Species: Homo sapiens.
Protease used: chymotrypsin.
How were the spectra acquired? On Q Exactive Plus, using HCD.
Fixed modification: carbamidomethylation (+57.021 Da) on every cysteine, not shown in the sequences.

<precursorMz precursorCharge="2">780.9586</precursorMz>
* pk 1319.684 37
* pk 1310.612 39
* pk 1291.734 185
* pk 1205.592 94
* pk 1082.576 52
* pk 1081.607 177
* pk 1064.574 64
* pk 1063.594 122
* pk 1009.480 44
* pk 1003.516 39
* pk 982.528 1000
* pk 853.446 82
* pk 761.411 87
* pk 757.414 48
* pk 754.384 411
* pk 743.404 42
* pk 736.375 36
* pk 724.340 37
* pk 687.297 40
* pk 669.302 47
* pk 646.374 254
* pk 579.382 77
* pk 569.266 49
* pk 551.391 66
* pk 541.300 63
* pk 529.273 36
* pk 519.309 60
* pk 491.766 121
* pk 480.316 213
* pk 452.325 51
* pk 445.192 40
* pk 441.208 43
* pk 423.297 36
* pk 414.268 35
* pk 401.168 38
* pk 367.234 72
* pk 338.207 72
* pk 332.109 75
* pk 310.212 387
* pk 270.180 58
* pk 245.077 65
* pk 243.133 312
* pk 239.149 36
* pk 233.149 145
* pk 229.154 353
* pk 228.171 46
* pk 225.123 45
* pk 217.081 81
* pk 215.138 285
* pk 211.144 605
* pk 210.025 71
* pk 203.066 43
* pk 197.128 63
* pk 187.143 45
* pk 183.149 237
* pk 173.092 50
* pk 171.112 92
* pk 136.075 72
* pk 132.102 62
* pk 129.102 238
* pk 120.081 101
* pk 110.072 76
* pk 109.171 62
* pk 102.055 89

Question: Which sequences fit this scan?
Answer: LGVPIVPQSQQGKPL (0.99)

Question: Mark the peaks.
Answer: 132.102: y1, 171.112: b2, 211.144: y2-H2O, 229.154: y2, 270.180: b3, 310.212: VPI internal, 367.234: b4, 414.268: y4, 441.208: PQSQ internal, 452.325: a5, 480.316: b5, 491.766: y9++, 541.300: y10++, 551.391: a6, 569.266: PQSQQ internal, 579.382: b6, 646.374: y12++, 757.414: y7, 982.528: y9, 1063.594: y10-H2O, 1064.574: y10-NH3, 1081.607: y10, 1291.734: y12

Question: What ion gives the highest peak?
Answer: m/z: 982.528 | Ion: y9 | Description: the last 9 residues (PQSQQGKPL), charge 1+

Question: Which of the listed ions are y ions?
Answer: y1, y2, y4, y7, y9, y10 and y12.

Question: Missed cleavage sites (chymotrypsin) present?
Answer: Count: 1. Location: after L1.

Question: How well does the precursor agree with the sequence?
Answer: m/z (calc) = 780.9590; error = -0.6 ppm.